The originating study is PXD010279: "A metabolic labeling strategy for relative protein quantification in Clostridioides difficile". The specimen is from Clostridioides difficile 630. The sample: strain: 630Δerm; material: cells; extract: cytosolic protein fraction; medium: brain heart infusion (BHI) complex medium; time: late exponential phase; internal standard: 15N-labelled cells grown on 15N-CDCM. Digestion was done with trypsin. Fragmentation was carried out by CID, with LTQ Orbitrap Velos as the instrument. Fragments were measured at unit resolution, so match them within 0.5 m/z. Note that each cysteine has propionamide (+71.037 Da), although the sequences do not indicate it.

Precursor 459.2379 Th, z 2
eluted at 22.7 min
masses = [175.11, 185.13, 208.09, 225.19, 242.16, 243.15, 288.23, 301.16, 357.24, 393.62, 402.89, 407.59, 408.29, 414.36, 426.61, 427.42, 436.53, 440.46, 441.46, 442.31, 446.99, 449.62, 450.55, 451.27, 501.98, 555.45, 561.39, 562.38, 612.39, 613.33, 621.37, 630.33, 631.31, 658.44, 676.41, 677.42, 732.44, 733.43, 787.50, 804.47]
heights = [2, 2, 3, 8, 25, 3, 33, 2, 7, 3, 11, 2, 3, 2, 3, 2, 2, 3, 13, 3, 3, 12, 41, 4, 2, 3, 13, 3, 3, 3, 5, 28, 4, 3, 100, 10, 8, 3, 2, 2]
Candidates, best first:
1. LQN(+0.98)GTDIR (confidence 0.99)
Modified residues: deamidation on N3
Formula: C37H64N12O15
Matched intensity: 77%
Backbone bonds with an ion: 6 of 7
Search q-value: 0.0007
Protein: Phosphohexomutase (CD630_23180, Q185J2)
Taxon: Clostridioides difficile
Neutral mass: 916.461 Da
Residues whose order the peaks leave open: T5-D6
Peak annotations:
175.11,y1
225.19,b2-NH3
242.16,b2
288.23,y2
357.24,b3
402.89,y7++
414.36,b4
450.55,p-H2O++
561.39,y5
562.38,y5 M+1
612.39,b6-H2O
630.33,b6
631.31,b6 M+1
658.44,y6-H2O
676.41,y6
677.42,y6 M+1
787.50,y7-NH3
804.47,y7